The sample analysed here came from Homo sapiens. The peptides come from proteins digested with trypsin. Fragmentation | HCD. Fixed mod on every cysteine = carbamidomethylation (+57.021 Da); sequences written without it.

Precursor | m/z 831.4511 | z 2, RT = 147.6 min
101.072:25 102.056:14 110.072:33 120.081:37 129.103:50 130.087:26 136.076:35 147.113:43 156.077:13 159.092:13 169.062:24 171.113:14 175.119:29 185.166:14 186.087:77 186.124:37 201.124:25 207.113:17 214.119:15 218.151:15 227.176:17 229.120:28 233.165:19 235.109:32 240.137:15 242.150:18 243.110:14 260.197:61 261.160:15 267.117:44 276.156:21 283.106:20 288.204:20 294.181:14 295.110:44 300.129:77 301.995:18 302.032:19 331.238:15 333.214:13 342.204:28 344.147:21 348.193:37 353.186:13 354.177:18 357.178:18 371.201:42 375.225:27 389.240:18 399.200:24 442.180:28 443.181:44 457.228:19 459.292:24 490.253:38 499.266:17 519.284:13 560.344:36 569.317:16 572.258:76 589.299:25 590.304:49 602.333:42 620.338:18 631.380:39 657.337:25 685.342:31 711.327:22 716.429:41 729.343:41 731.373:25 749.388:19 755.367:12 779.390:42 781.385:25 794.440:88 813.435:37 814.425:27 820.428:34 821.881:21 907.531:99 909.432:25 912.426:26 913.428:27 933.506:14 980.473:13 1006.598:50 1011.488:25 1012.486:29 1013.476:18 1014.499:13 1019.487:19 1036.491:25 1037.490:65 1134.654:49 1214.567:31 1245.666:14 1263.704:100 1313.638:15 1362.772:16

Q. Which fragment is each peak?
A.
* 147.113 = y1
* 218.151 = y2
* 331.238 = y3
* 459.292 = y5
* 560.344 = y6
* 631.380 = y7
* 794.440 = y8
* 907.531 = y9
* 1006.598 = y10
* 1134.654 = y11
* 1263.704 = y12
* 1362.772 = y13
* 186.087 = b2
* 300.129 = b3
* 399.200 = b4
* 755.367 = b7
* 129.103 = y1-H2O
* 130.087 = y1-NH3
* 201.124 = y2-NH3
* 1245.666 = y12-H2O
* 169.062 = b2-NH3
* 283.106 = b3-NH3
* 1014.499 = b9-NH3
* 1313.638 = b13-H2O
* 242.150 = internal-GAL
* 348.193 = internal-IYA
* 357.178 = internal-VQ(deam)Q
* 101.072 = immonium Q
* 136.076 = immonium Y

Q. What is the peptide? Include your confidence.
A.
- GQNVQ(deam)QVIYATGALAK (98%)

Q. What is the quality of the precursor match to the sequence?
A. Calculation gives m/z 831.4465, hence an error of +5.5 ppm.

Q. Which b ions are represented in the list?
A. b2, b3, b4 and b7.

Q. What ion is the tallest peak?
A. That's y12 at m/z 1263.704, in other words the last 12 residues (QQVIYATGALAK), charge 1+.

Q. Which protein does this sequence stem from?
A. Myosin-7 (MYH7, P12883), residues 414 to 429.